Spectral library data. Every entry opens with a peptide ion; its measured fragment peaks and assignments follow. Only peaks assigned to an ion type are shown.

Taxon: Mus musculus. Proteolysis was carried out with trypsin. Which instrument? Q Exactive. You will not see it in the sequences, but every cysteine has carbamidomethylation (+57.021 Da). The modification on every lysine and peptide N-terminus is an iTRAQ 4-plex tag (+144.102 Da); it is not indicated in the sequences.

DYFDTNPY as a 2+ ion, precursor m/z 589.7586
120.081 37 [Imm-F]
136.076 31 [Imm-Y]
145.108 36 [whole tag]
260.136 37 [b1]
279.134 100 [y2]
395.205 8 [a2]
423.200 32 [b2]
542.274 21 [a3]
570.269 25 [b3]
685.295 64 [b4]
768.333 20 [b5-H2O]
900.379 9 [b6]
Assignment confidence: 0.95